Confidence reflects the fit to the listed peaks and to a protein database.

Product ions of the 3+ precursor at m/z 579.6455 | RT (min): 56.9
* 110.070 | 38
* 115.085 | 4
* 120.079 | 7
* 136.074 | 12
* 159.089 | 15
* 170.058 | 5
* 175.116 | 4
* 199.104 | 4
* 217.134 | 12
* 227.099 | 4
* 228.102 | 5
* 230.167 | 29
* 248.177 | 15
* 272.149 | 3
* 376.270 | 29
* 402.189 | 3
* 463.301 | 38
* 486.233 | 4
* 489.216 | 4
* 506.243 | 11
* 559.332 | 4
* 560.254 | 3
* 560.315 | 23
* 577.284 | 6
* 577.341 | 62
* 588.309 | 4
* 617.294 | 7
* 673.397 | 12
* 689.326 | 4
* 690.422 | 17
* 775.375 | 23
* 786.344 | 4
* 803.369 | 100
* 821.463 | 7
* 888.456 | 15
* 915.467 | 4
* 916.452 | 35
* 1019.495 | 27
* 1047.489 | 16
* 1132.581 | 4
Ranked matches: {"WYRAPEIMLNSK(+229.16)": "99%"}
Mods: a TMT 6/10/11-plex tag on K12
Chemical formula: C77[13C]4H126N19[15N]O20S
Error: -7.8 ppm
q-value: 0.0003
Measured neutral mass: 1735.915 Da
Fragment annotation: 136.074 immonium Y, 159.089 immonium W, 199.104 int PE-CO, 227.099 int PE, 230.167 whole tag, 376.270 y1, 402.189 b6^2+, 463.301 y2, 489.216 b3-NH3, 506.243 b3, 559.332 y3-H2O, 560.254 b4-NH3, 560.315 y3-NH3, 577.284 b4, 577.341 y3, 673.397 y4-NH3, 690.422 y4, 775.375 a6, 786.344 b6-NH3, 803.369 b6, 821.463 y5, 888.456 a7, 916.452 b7, 1019.495 a8, 1047.489 b8

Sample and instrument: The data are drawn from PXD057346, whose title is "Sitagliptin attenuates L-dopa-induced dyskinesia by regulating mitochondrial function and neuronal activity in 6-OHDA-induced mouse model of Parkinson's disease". Sample organism: Mus musculus. The sample: run type: fraction series; material: striatum; mixed conditions: vehicle + L-dopa and sitagliptin + L-dopa; fraction: fraction 09. The peptides come from proteins digested with trypsin. Mass spectrometer Orbitrap Exploris 240, fragmentation HCD.